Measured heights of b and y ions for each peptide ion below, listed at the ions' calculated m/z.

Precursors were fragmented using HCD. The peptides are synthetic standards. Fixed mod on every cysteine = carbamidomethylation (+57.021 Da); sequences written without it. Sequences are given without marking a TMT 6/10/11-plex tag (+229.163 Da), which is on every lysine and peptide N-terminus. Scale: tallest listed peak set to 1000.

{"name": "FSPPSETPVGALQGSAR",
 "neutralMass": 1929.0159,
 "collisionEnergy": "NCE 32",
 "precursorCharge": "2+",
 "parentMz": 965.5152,
 "ions": [[464.271, 1000, "b2+"], [377.239, 990, "b1+"], [1466.760, 710, "y15+"], [955.532, 640, "y10+"], [1369.707, 480, "y14+"], [1056.580, 310, "y11+"], [1553.792, 310, "y16+"], [975.498, 230, "b7+"], [733.884, 220, "y15++"], [175.119, 200, "y1+"], [1272.654, 190, "y13+"], [874.451, 180, "b6+"], [759.411, 170, "y8+"], [390.210, 110, "y4+"], [1185.622, 100, "y12+"], [518.268, 80, "y5+"], [1755.911, 80, "b16+"], [631.352, 70, "y6+"], [1299.678, 70, "b11+"], [745.408, 60, "b5+"], [702.389, 50, "y7+"], [1171.620, 50, "b9+"], [1228.641, 50, "b10+"], [246.156, 40, "y2+"], [333.188, 40, "y3+"], [561.323, 40, "b3+"], [858.479, 40, "y9+"], [685.357, 30, "y14++"], [1412.762, 30, "b12+"]]}

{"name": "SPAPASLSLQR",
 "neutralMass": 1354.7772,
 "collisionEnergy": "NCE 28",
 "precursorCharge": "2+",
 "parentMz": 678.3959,
 "ions": [[317.202, 1000, "b1+"], [1039.589, 550, "y10+"], [485.292, 220, "b3+"], [175.119, 210, "y1+"], [871.500, 160, "y8+"], [436.253, 70, "y8++"], [1181.673, 70, "b10+"], [940.530, 60, "b8+"], [653.382, 50, "b5+"], [740.414, 50, "b6+"], [853.498, 50, "b7+"], [1053.614, 50, "b9+"], [503.294, 30, "y4+"], [520.298, 30, "y10++"], [703.410, 30, "y6+"], [303.178, 20, "y2+"], [416.262, 20, "y3+"], [616.378, 20, "y5+"], [942.537, 20, "y9+"], [774.447, 10, "y7+"]]}

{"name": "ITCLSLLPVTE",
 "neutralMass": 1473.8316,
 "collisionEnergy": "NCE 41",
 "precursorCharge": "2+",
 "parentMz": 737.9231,
 "ions": [[804.449, 1000, "b5+"], [249.108, 470, "y2+"], [917.533, 430, "b6+"], [604.333, 390, "b3+"], [717.417, 350, "b4+"], [343.254, 240, "b1+"], [148.060, 180, "y1+"], [444.302, 150, "b2+"], [1030.617, 150, "b7+"], [445.229, 140, "y4+"], [871.513, 50, "y8+"], [348.177, 20, "y3+"], [558.313, 10, "y5+"]]}

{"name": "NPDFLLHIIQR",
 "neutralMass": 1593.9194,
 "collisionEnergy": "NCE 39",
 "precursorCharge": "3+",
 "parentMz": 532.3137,
 "ions": [[556.293, 1000, "b3+"], [703.361, 890, "b4+"], [666.405, 810, "y5+"], [529.346, 790, "y4+"], [816.445, 610, "b5+"], [416.262, 540, "y3+"], [333.706, 470, "y5++"], [344.213, 390, "b1+"], [929.529, 320, "b6+"], [779.489, 310, "y6+"], [175.119, 240, "y1+"], [533.798, 110, "b7++"], [303.178, 80, "y2+"], [390.248, 60, "y6++"], [892.573, 50, "y7+"], [520.324, 40, "y8++"], [626.364, 30, "y10++"], [446.790, 20, "y7++"], [590.340, 20, "b8++"], [1039.641, 20, "y8+"], [441.266, 10, "b2+"], [1251.721, 10, "y10+"]]}

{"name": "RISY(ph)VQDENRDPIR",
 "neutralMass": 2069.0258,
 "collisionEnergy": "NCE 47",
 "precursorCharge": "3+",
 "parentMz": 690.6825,
 "ions": [[385.256, 1000, "y3+"], [175.119, 610, "y1+"], [386.271, 230, "b1+"], [293.697, 90, "b3++"], [586.289, 70, "b7++"], [415.212, 60, "b4++"], [385.717, 40, "y6++"], [450.238, 40, "y7++"], [500.283, 40, "y4+"], [528.776, 40, "b6++"], [193.639, 30, "b1++"], [288.203, 30, "y2+"], [785.882, 30, "b10++"], [1171.571, 30, "b7+"], [464.746, 20, "b5++"], [586.387, 20, "b3+"], [650.810, 20, "b8++"], [829.417, 20, "b4+"], [193.132, 10, "y3++"], [499.355, 10, "b2+"], [707.832, 10, "b9++"]]}

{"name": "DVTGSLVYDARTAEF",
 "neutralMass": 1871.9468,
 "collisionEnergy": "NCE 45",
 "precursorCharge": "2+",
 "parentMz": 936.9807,
 "ions": [[345.197, 1000, "b1+"], [689.367, 470, "b5+"], [694.352, 420, "y6+"], [802.451, 250, "b6+"], [444.266, 210, "b2+"], [602.335, 160, "b4+"], [545.313, 110, "b3+"], [901.519, 90, "b7+"], [166.086, 70, "y1+"], [1179.609, 40, "b9+"], [623.315, 20, "y5+"], [809.379, 20, "y7+"], [1528.764, 20, "y14+"], [1064.583, 10, "b8+"], [1328.648, 10, "y12+"]]}

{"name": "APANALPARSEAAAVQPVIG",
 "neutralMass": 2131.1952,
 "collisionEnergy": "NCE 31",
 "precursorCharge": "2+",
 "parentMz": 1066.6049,
 "ions": [[874.486, 1000, "b16++"], [972.547, 470, "b18++"], [301.207, 360, "b1+"], [810.457, 250, "b15++"], [385.245, 240, "y4+"], [1029.089, 220, "b19++"], [760.923, 200, "b14++"], [767.461, 140, "b6+"], [923.013, 130, "b17++"], [654.377, 110, "b5+"], [1747.965, 80, "b16+"], [1365.749, 70, "y14+"], [189.123, 60, "y2+"], [725.404, 50, "b13++"], [1619.907, 50, "b15+"], [1832.002, 50, "y19+"], [513.303, 40, "y5+"], [583.340, 30, "b4+"], [1520.838, 30, "b14+"], [469.297, 20, "b3+"], [689.886, 20, "b12++"], [1478.833, 20, "y15+"], [288.192, 10, "y3+"], [398.260, 10, "b2+"], [1307.727, 10, "b11+"], [1449.801, 10, "b13+"]]}

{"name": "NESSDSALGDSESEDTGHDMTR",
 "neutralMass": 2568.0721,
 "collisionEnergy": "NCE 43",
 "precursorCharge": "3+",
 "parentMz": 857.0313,
 "ions": [[762.347, 1000, "b5+"], [849.379, 760, "b6+"], [920.416, 540, "b7+"], [407.207, 520, "y3+"], [473.256, 400, "b2+"], [817.362, 390, "y7+"], [560.288, 350, "b3+"], [522.234, 280, "y4+"], [344.213, 250, "b1+"], [175.119, 240, "y1+"], [716.314, 210, "y6+"], [647.320, 190, "b4+"], [1148.464, 160, "y10+"], [932.389, 140, "y8+"], [330.150, 110, "y5++"], [276.167, 100, "y2+"], [659.293, 80, "y5+"], [1033.500, 60, "b8+"], [1061.432, 50, "y9+"], [1205.548, 40, "b10+"], [1277.506, 40, "y11+"]]}

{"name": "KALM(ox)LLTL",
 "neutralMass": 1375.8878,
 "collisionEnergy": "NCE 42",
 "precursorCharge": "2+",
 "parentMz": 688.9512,
 "ions": [[459.796, 1000, "b4++"], [516.338, 300, "b5++"], [233.150, 214, "y2+"], [587.428, 129, "b1+"], [771.549, 114, "b3+"], [658.465, 100, "b2+"], [572.880, 71, "b6++"], [132.102, 57, "y1+"], [918.585, 43, "b4+"]]}

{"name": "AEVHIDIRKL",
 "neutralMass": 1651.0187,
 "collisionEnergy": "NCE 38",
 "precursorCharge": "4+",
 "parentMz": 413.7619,
 "ions": [[379.776, 1000, "y4++"], [430.250, 800, "b2+"], [529.318, 440, "b3+"], [323.234, 260, "y3++"], [493.832, 200, "y6++"], [301.207, 190, "b1+"], [437.290, 190, "y5++"], [447.748, 130, "b6++"], [489.360, 120, "y2+"], [562.361, 120, "y7++"], [333.692, 110, "b4++"], [375.243, 70, "y7+++"], [666.377, 50, "b4+"], [132.102, 10, "y1+"], [390.234, 10, "b5++"], [611.895, 10, "y8++"]]}